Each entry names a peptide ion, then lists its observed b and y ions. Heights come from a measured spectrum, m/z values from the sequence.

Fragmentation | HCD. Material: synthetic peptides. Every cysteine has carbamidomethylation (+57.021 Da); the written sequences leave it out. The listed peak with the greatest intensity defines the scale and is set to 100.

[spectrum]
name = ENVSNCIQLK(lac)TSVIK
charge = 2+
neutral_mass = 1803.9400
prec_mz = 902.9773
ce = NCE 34
mz & INTENSITY & Ion \\
147.113 & 20 & y1 \\
244.093 & 100 & b2 \\
260.197 & 28 & y2 \\
343.161 & 23 & b3 \\
359.265 & 6 & y3 \\
446.297 & 33 & y4 \\
544.236 & 8 & b5 \\
547.345 & 63 & y5 \\
747.461 & 59 & y6 \\
860.545 & 53 & y7 \\
988.604 & 82 & y8 \\
1101.688 & 46 & y9 \\
1561.862 & 19 & y13 \\

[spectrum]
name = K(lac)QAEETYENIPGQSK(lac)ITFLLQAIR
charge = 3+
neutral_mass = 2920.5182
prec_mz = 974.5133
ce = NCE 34
mz & INTENSITY & Ion \\
175.119 & 41 & y1 \\
288.203 & 8 & y2 \\
329.182 & 23 & b2 \\
359.240 & 14 & y3 \\
400.219 & 19 & b3 \\
487.299 & 28 & y4 \\
526.233 & 5 & b8^2 \\
529.262 & 10 & b4 \\
600.383 & 30 & y5 \\
658.304 & 14 & b5 \\
713.467 & 25 & y6 \\
759.352 & 19 & b6 \\
822.478 & 44 & y14^2 \\
860.535 & 31 & y7 \\
922.415 & 8 & b7 \\
961.583 & 100 & y8 \\
1051.458 & 11 & b8 \\
1074.667 & 57 & y9 \\
1165.501 & 15 & b9 \\
1274.783 & 23 & y10 \\
1278.585 & 26 & b10 \\
1361.815 & 35 & y11 \\
1489.874 & 4 & y12 \\
1546.895 & 13 & y13 \\
1643.948 & 74 & y14 \\

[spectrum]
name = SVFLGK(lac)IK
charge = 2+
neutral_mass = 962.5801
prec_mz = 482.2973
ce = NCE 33
mz & INTENSITY & Ion \\
147.113 & 9 & y1 \\
187.108 & 49 & b2 \\
260.197 & 17 & y2 \\
315.713 & 1 & y5^2 \\
334.176 & 14 & b3 \\
389.247 & 1 & y6^2 \\
460.313 & 9 & y3 \\
517.334 & 100 & y4 \\
630.419 & 52 & y5 \\
777.487 & 99 & y6 \\

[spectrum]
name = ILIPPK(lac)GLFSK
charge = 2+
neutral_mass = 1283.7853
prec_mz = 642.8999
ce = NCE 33
mz & INTENSITY & Ion \\
147.113 & 4 & y1 \\
227.175 & 57 & b2 \\
234.145 & 2 & y2 \\
340.259 & 3 & b3 \\
381.213 & 1 & y3 \\
424.747 & 6 & y7^2 \\
473.274 & 69 & y8^2 \\
529.816 & 2 & y9^2 \\
551.319 & 5 & y5 \\
751.435 & 2 & y6 \\
848.488 & 21 & y7 \\
945.540 & 100 & y8 \\
1058.625 & 7 & y9 \\

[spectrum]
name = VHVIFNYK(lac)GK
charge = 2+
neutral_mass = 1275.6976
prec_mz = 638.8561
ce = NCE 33
mz & INTENSITY & Ion \\
147.113 & 6 & y1 \\
204.134 & 9 & y2 \\
237.135 & 100 & b2 \\
336.203 & 45 & b3 \\
341.182 & 1 & y5^2 \\
404.250 & 20 & y3 \\
449.287 & 4 & b4 \\
567.314 & 10 & y4 \\
589.322 & 16 & y9^2 \\
596.355 & 3 & b5 \\
681.357 & 11 & y5 \\
710.398 & 3 & b6 \\
828.425 & 24 & y6 \\
873.462 & 2 & b7 \\
941.509 & 44 & y7 \\
1040.578 & 50 & y8 \\
1073.578 & 1 & b8 \\
1177.636 & 1 & y9 \\

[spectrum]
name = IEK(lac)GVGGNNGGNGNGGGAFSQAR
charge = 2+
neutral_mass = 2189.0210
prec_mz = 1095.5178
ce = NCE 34
mz & INTENSITY & Ion \\
175.119 & 43 & y1 \\
243.134 & 12 & b2 \\
246.156 & 39 & y2 \\
374.215 & 23 & y3 \\
443.250 & 50 & b3 \\
461.247 & 72 & y4 \\
500.271 & 32 & b4 \\
599.340 & 17 & b5 \\
608.315 & 52 & y5 \\
679.352 & 24 & y6 \\
736.374 & 43 & y7 \\
793.395 & 37 & y8 \\
850.417 & 67 & y9 \\
964.460 & 22 & y10 \\
1021.481 & 70 & y11 \\
1135.524 & 26 & y12 \\
1192.545 & 34 & y13 \\
1249.567 & 66 & y14 \\
1363.610 & 38 & y15 \\
1477.653 & 26 & y16 \\
1534.674 & 27 & y17 \\
1591.696 & 100 & y18 \\
1747.786 & 28 & y20 \\

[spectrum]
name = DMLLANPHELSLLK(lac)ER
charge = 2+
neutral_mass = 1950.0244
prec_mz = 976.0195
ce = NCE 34
mz & INTENSITY & Ion \\
175.119 & 30 & y1 \\
247.075 & 58 & b2 \\
304.162 & 5 & y2 \\
360.159 & 60 & b3 \\
473.243 & 21 & b4 \\
504.278 & 10 & y3 \\
544.280 & 7 & b5 \\
598.835 & 16 & y9^2 \\
617.362 & 6 & y4 \\
647.362 & 23 & y10^2 \\
730.446 & 6 & y5 \\
739.902 & 5 & y12^2 \\
817.478 & 22 & y6 \\
930.562 & 24 & y7 \\
1059.604 & 37 & y8 \\
1196.663 & 17 & y9 \\
1293.716 & 100 & y10 \\
1334.677 & 10 & b12 \\
1407.759 & 34 & y11 \\
1478.796 & 36 & y12 \\
1591.880 & 7 & y13 \\